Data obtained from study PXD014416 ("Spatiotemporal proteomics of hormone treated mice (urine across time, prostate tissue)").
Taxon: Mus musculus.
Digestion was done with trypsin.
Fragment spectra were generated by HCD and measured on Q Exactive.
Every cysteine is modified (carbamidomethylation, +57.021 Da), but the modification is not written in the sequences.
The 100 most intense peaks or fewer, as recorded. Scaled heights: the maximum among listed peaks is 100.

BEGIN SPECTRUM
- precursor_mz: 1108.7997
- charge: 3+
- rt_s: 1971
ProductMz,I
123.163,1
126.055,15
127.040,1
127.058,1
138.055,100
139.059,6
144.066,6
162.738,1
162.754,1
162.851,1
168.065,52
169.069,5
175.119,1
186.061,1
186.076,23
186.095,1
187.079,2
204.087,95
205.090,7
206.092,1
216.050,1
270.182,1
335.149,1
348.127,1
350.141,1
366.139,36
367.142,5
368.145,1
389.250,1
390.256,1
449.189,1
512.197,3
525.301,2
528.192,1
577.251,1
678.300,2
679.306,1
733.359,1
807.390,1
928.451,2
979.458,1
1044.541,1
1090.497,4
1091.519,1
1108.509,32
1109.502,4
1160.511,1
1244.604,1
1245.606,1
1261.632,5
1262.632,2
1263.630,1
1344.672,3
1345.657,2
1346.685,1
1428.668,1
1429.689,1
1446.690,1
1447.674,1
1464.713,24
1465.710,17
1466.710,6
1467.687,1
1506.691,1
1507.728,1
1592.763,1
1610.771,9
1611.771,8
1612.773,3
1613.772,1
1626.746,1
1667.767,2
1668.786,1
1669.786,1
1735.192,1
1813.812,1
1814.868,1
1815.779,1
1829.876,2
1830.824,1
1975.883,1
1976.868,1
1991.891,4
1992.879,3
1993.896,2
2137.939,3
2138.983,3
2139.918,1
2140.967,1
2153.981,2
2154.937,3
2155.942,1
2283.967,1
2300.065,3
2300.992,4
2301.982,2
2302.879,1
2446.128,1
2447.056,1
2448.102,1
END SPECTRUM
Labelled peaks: 138.055 HexNAc fragment oxonium, 139.059 HexNAc fragment oxonium M+1, 144.066 HexNAc fragment oxonium, 168.065 HexNAc-2H2O oxonium, 169.069 HexNAc-2H2O oxonium M+1, 175.119 y1, 186.076 HexNAc-H2O oxonium, 187.079 HexNAc-H2O oxonium M+1, 204.087 HexNAc oxonium, 205.090 HexNAc oxonium M+1, 206.092 HexNAc oxonium M+2, 366.139 HexHexNAc oxonium, 367.142 HexHexNAc oxonium M+1, 368.145 HexHexNAc oxonium M+2, 512.197 HexHexNAcFuc oxonium, 528.192 Hex2HexNAc oxonium, 678.300 y5, 679.306 y5 M+1, 1091.519 y9, 1261.632 Y0, 1262.632 Y0 M+1, 1263.630 Y0 M+2, 1464.713 Y1, 1465.710 Y1 M+1, 1466.710 Y1 M+2, 1610.771 Y1+Fuc, 1611.771 Y1+Fuc M+1, 1612.773 Y1+Fuc M+2, 1613.772 Y1+Fuc M+3, 1667.767 Y2, 1829.876 Y3, 1991.891 Y4, 1992.879 Y4 M+1, 1993.896 Y4 M+2, 2153.981 Y5
Rank 1: GLVSNITQNCR, glycosylated (about 2061 Da of glycan, composition uncertain), taking the precursor as the M+2 isotope peak
Confidence: fairly confident, 90%
Measured neutral mass: 3323.377 Da